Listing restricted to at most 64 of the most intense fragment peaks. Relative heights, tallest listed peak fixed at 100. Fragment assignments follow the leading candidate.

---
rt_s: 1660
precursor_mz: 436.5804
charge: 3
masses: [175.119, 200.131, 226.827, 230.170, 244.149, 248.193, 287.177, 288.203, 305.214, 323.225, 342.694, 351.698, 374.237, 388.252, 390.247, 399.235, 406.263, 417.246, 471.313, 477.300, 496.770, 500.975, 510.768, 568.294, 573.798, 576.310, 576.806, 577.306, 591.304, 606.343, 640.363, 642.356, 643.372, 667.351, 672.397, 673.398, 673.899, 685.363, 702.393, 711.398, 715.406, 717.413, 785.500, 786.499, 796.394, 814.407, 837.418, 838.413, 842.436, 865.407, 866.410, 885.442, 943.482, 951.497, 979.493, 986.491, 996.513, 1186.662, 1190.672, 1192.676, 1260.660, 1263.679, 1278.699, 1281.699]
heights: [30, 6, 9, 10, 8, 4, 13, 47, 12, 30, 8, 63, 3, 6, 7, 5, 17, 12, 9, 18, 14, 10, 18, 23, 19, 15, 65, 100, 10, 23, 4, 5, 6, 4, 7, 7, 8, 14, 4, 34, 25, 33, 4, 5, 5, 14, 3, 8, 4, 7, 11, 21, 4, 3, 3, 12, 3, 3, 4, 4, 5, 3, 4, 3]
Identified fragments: y1 (175.119) | y2 (288.203) | y3 (417.246) | y4++ (287.177) | y5 (702.393) | y5++ (351.698) | b1 (406.263) | b2 (477.300) | b3 (606.343) | b6++ (510.768) | y3-H2O (399.235) | y5-NH3 (685.363) | y5-H2O++ (342.694) | y6-NH3 (814.407) | y7-NH3 (885.442) | intact tag (305.214)
First choice: (+304.21)-TAEEREIR (0.99)
Modifications: a TMTpro tag on the N-terminus | Chemical formula: C48[13C]7H95N15[15N]2O19 | Precursor error: +2.1 ppm | Bonds covered: 7 of 7 | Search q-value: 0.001 | Precursor neutral mass: 1306.719 Da

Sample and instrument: The peptides result from digestion with trypsin. Run on Orbitrap Fusion Lumos.